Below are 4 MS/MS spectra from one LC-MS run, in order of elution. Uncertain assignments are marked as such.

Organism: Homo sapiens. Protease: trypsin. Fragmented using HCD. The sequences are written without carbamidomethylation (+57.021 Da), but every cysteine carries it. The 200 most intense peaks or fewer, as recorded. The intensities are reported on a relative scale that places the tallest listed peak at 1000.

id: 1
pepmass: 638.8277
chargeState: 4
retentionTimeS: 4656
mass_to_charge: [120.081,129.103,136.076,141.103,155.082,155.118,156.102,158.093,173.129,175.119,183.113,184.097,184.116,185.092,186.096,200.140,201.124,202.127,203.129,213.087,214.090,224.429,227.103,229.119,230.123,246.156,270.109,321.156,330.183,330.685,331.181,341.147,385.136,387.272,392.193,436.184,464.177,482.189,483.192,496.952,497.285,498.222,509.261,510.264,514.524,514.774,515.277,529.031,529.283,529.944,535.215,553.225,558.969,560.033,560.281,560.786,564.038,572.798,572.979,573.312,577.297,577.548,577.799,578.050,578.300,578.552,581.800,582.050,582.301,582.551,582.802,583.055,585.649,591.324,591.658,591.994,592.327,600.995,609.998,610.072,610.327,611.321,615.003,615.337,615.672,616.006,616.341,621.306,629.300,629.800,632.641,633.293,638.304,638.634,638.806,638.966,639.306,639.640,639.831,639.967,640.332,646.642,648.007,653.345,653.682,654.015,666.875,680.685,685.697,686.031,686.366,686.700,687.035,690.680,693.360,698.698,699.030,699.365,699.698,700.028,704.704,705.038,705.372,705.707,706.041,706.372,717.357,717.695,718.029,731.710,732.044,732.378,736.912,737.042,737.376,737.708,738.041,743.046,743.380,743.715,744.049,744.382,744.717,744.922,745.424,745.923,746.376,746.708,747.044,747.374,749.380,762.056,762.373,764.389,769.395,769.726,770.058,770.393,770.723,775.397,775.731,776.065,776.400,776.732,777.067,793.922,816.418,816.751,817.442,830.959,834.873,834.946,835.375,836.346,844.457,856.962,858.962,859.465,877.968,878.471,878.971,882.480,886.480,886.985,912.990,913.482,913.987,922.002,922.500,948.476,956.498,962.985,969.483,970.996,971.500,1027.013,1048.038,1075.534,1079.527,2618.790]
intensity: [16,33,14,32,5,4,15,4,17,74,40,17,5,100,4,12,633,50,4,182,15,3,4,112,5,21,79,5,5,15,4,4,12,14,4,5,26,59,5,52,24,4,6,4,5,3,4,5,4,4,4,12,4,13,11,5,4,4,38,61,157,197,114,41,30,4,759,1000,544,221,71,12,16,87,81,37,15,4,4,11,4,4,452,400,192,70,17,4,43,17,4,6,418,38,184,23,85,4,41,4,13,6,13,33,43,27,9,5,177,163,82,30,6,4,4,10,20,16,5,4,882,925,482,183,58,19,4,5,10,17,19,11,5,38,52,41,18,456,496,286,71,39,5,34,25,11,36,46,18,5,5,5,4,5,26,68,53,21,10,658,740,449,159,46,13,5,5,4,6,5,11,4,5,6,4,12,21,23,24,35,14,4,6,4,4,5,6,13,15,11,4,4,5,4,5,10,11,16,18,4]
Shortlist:
* DLPDGPDAPADRQQYLRQEVLR, fairly high, 90%
Bond coverage: 13 of 21
Observed mass: 2551.282 Da
Residues the ladder does not order: A10-D11, Q13-E19, V20-L21
Peaks accounted for:
582.050 y20⁴⁺ 13C
705.038 y18³⁺ 13C
704.704 y18³⁺
581.800 y20⁴⁺
775.731 y20³⁺ 13C
775.397 y20³⁺
201.124 a2
582.301 y20⁴⁺ 13C2
743.380 y19³⁺ 13C
705.372 y18³⁺ 13C2
743.046 y19³⁺
615.003 y15³⁺
776.065 y20³⁺ 13C2
615.337 y15³⁺ 13C
743.715 y19³⁺ 13C2
582.551 y20⁴⁺ 13C3
615.672 y15³⁺ 13C2
705.707 y18³⁺ 13C3
213.087 internal-PD
685.697 y17³⁺
686.031 y17³⁺ 13C
776.400 y20³⁺ 13C3
229.119 b2
185.092 internal-PD-CO
591.324 y14³⁺
686.366 y17³⁺ 13C2
591.658 y14³⁺ 13C
270.109 internal-PDG
175.119 y1
744.049 y19³⁺ 13C3
616.006 y15³⁺ 13C3
482.189 internal-PDGPD
496.952 y11³⁺
202.127 a2 13C
653.682 y16³⁺ 13C
591.994 y14³⁺ 13C2
878.471 y14-NH3²⁺ 13C
744.922 y11²⁺
653.345 y16³⁺
686.700 y17³⁺ 13C3
654.015 y16³⁺ 13C2
745.424 y11²⁺ 13C
497.285 y11³⁺ 13C
877.968 y14-NH3²⁺
592.327 y14³⁺ 13C3
922.500 y15²⁺ 13C
214.090 internal-PD 13C
387.272 y3
878.971 y14-NH3²⁺ 13C2
136.076 Imm-Y
922.002 y15²⁺
385.136 internal-DGPD
553.225 internal-PDGPDA
745.923 y11²⁺ 13C2
610.072 y21⁴⁺
1048.038 y18-NH3²⁺
666.875 y10²⁺
886.480 y14²⁺
793.922 y12-NH3²⁺
483.192 internal-PDGPD 13C
971.500 y16-NH3²⁺ 13C
230.123 b2 13C
155.082 internal-GP
886.985 y14²⁺ 13C
203.129 a2 13C2
341.147 internal-GPDA
498.222 b5
186.096 internal-PD-CO 13C
912.990 y15-H2O²⁺
558.969 y13³⁺
158.093 y1-NH3
970.996 y16-NH3²⁺
610.327 y21⁴⁺ 13C

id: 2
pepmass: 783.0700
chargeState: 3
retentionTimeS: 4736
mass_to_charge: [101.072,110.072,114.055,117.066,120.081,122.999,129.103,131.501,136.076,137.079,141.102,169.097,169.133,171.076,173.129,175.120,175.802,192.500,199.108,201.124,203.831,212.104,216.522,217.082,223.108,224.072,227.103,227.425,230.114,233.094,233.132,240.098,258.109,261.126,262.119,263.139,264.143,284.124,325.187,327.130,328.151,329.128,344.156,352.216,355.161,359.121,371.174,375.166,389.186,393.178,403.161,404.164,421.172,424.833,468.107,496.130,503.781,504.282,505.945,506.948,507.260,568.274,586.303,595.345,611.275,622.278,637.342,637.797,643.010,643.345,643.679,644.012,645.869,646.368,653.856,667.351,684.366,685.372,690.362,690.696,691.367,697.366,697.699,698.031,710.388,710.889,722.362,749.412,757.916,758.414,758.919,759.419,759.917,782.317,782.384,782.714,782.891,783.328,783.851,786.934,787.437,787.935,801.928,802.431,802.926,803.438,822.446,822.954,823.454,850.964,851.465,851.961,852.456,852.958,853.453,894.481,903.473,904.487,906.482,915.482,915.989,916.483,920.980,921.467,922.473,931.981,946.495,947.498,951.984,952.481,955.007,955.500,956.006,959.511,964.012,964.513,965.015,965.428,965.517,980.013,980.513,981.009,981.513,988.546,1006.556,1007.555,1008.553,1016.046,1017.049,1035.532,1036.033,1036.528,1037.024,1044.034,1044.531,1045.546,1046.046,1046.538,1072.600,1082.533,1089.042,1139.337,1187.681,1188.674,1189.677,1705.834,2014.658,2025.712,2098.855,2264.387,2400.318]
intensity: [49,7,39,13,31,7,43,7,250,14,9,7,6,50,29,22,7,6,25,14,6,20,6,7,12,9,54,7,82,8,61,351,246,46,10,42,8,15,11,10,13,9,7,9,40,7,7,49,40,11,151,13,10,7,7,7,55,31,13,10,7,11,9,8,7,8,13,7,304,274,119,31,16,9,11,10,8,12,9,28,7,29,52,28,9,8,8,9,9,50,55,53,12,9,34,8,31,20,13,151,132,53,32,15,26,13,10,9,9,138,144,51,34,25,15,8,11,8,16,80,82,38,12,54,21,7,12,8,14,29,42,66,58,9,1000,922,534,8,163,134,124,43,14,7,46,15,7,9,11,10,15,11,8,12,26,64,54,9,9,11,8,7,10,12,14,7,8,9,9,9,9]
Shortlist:
* [Acetyl]-AGSYPEGAPAVLADKRQQFGSR, fairly high, 90%
Bond coverage: 11 of 21
Observed mass: 2346.188 Da
Residues the ladder does not order: P9-D14, K15-R16, Q17-S21
Peaks accounted for:
964.012 y18²⁺
964.513 y18²⁺ 13C
965.015 y18²⁺ 13C2
240.098 b3-H2O
136.076 Imm-Y
258.109 b3
965.517 y18²⁺ 13C3
403.161 b4-H2O
786.934 y14²⁺
851.465 y16²⁺ 13C
850.964 y16²⁺
787.437 y14²⁺ 13C
230.114 a3
915.989 y17²⁺ 13C
915.482 y17²⁺
955.500 y18-NH3²⁺
1045.546 y19²⁺
956.006 y18-NH3²⁺ 13C
503.781 y8²⁺
227.103 internal-PE
1046.046 y19²⁺ 13C
787.935 y14²⁺ 13C2
697.699 y19³⁺ 13C
851.961 y16²⁺ 13C2
171.076 b2
101.072 Imm-Q
1006.556 y8
955.007 y18-H2O²⁺
355.161 internal-PEGA
114.055 b1
916.483 y17²⁺ 13C2
852.456 y16²⁺ 13C3
120.081 Imm-F
504.282 y8²⁺ 13C
697.366 y19³⁺
698.031 y19³⁺ 13C2
199.108 internal-PE-CO
175.120 y1
906.482 y17-H2O²⁺
1007.555 y8 13C
284.124 internal-PEG
137.079 Imm-Y 13C
404.164 b4-H2O 13C
393.178 a4
822.446 y15²⁺
421.172 b4
141.102 internal-AP-CO
823.454 y15²⁺ 13C2
822.954 y15²⁺ 13C
722.362 y6
988.546 y8-H2O
169.097 internal-AP
1008.553 y8 13C2

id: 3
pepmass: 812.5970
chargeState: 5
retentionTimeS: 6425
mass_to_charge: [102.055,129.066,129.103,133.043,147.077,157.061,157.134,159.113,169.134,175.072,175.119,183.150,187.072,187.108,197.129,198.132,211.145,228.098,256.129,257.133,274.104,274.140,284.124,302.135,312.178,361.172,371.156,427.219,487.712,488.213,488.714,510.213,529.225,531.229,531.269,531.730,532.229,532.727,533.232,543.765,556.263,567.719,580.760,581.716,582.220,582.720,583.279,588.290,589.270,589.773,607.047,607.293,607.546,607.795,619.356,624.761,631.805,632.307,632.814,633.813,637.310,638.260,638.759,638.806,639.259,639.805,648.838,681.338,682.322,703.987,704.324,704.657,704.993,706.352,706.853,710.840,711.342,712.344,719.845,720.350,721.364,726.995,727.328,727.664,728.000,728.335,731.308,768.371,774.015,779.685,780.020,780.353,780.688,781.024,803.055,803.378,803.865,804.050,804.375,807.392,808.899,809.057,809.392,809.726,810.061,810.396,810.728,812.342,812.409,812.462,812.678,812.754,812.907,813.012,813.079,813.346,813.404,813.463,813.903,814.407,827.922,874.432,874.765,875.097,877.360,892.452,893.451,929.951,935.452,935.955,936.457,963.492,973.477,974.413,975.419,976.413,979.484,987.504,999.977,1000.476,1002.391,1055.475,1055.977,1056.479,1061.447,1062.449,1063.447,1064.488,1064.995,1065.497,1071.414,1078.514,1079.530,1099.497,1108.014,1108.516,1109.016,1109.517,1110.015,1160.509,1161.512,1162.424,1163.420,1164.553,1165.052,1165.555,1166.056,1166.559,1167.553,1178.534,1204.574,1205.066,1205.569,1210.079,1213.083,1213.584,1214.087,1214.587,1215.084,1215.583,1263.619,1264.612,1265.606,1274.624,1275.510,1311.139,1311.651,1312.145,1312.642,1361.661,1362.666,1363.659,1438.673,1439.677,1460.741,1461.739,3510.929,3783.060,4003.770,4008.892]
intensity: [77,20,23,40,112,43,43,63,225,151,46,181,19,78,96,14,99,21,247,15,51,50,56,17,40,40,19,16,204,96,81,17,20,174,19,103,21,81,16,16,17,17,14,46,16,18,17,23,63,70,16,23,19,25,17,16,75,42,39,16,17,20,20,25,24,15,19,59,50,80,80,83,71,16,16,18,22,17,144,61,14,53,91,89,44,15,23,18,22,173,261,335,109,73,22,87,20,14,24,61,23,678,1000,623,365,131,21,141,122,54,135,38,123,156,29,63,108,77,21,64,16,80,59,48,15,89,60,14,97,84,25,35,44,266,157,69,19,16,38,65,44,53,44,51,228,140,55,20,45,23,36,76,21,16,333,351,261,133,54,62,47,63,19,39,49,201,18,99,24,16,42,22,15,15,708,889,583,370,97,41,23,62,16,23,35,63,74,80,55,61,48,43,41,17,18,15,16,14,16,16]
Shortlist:
* SSVSDAPVHITASGEPVPISEESEELDQKTFSICKER, fairly high, 90%
Bond coverage: 14 of 36
Observed mass: 4057.949 Da
Residues the ladder does not order: D5-E15, S23-L26, Q28-E36
Peaks accounted for:
809.392 y20³⁺ 13C
1213.584 y20²⁺ 13C
1213.083 y20²⁺
809.057 y20³⁺
809.726 y20³⁺ 13C2
1214.087 y20²⁺ 13C2
1214.587 y20²⁺ 13C3
810.061 y20³⁺ 13C3
1108.516 y18²⁺ 13C
1108.014 y18²⁺
1109.016 y18²⁺ 13C2
256.129 b3-H2O
169.134 internal-PV-CO
183.150 internal-PI-CO
175.072 b2
719.845 b15²⁺
1109.517 y18²⁺ 13C3
147.077 a2
211.145 internal-PI
935.452 y15²⁺
197.129 internal-PV
935.955 y15²⁺ 13C
874.432 y22³⁺
1312.145 y22²⁺ 13C2
187.108 internal-SV
102.055 Imm-E
1311.651 y22²⁺ 13C
1000.476 y16²⁺ 13C
159.113 internal-SV-CO
1311.139 y22²⁺
720.350 b15²⁺ 13C
874.765 y22³⁺ 13C
284.124 internal-DAP
1312.642 y22²⁺ 13C3
274.104 internal-SDA
274.140 b3
1165.052 y19²⁺ 13C
875.097 y22³⁺ 13C2
175.119 y1
1064.995 y17²⁺ 13C
157.061 b2-H2O
1204.574 y20-NH3²⁺
1438.673 b15
361.172 b4
133.043 Imm-C(cam)
1164.553 y19²⁺
999.977 y16²⁺
936.457 y15²⁺ 13C2
1065.497 y17²⁺ 13C2
808.899 b17-H2O²⁺
711.342 b15-H2O²⁺ 13C
1205.066 y20-NH3²⁺ 13C
529.225 b6-H2O
1064.488 y17²⁺
187.072 internal-DA
371.156 internal-SDAP
648.838 y10²⁺
710.840 b15-H2O²⁺
768.371 b16²⁺
619.356 internal-PVHITA
302.135 internal-VSD
1439.677 b15 13C
556.263 internal-PISEE
427.219 internal-PISE
1099.497 y18-NH3²⁺
706.853 y11²⁺ 13C
706.352 y11²⁺
1205.569 y20-NH3²⁺ 13C2
257.133 b3-H2O 13C
198.132 internal-PV 13C

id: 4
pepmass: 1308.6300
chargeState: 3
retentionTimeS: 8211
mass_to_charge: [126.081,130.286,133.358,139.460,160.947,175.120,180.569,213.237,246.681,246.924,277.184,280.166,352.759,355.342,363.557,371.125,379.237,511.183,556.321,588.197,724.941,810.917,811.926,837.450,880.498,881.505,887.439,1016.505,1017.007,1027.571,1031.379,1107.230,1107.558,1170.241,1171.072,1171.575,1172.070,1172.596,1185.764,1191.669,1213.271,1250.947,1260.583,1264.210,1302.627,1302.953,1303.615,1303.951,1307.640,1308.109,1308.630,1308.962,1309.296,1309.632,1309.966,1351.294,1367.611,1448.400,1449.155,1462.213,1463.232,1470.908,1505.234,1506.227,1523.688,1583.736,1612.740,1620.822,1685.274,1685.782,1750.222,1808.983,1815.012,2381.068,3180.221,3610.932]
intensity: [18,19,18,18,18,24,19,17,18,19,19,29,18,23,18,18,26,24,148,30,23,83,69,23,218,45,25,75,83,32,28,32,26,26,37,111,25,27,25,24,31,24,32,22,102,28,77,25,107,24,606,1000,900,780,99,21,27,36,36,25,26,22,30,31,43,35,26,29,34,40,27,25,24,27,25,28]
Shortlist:
* [Acetyl]-MDETSPLVSPERAQPPDYTFPSGSGAHFPQVPGGAVR, low, 60%
* none of these, low, 40%
Observed mass: 3922.868 Da
Peaks accounted for:
1308.962 precursor³⁺ 13C
1309.296 precursor³⁺ 13C2
1309.632 precursor³⁺ 13C3
1308.630 precursor³⁺
880.498 y9
556.321 y6
1302.627 precursor-H2O³⁺
810.917 y17²⁺
1017.007 y20²⁺ 13C
1016.505 y20²⁺
881.505 y9 13C
1171.072 y23²⁺
1449.155 b27²⁺
1583.736 b14
1027.571 y10
1505.234 y29²⁺
588.197 b5-H2O
1620.822 y17
1302.953 precursor-H2O³⁺ 13C
1367.611 b12-NH3
1250.947 y36³⁺
175.120 y1